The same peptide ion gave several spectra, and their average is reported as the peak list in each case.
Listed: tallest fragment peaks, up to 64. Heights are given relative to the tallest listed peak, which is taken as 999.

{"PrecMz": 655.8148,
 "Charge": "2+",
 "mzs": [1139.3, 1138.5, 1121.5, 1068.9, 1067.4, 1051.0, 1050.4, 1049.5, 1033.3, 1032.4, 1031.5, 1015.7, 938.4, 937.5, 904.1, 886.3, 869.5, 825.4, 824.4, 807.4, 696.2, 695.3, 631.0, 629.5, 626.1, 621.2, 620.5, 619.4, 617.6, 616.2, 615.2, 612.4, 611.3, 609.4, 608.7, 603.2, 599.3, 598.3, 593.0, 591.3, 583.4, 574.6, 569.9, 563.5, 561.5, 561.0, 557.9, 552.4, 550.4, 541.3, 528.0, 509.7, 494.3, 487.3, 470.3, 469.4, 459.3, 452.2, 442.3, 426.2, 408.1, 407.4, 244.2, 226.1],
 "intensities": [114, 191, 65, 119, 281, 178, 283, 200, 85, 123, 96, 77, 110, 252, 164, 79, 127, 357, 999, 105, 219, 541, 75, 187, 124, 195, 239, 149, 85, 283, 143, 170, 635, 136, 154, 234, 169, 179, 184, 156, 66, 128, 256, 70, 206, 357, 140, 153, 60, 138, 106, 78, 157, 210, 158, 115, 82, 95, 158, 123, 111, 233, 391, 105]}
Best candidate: ATSNLESNSYPK (prob. 0.99)
Formula: C55H87N15O22 | Matched intensity: 61% | Cleavages seen: 8 of 11 | Source protein: Uncharacterized protein CC613.01 (SPCC613.01, O74901) | Position in protein: 62-73 | Taxon: Schizosaccharomyces pombe
Peak annotations: y2-H2O (226.1), y2 (244.2), y3 (407.4), a5 (459.3), b5-H2O or y8(2+) (469.4), b5-NH3 (470.3), b5 (487.3), y4 (494.3), y10-H2O(2+) (561.0), y10(2+) (569.9), y5-NH3 (591.3), b6-H2O (598.3), y11-H2O(2+) (611.3), b6 (616.2), y11(2+) (620.5), y6 (695.3), y6+i (696.2), y7-NH3 (807.4), y7 (824.4), y7+i (825.4), b9-H2O (886.3), y8 (937.5), y8+i (938.4), b10-H2O (1049.5), b10-NH3 (1050.4), b10 (1067.4), y10-NH3 (1121.5), y10 (1138.5), y10+i (1139.3)

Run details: The sample originates from Schizosaccharomyces pombe. Fragmentation technique: CID. Expect fragment mass errors of up to 0.5 m/z.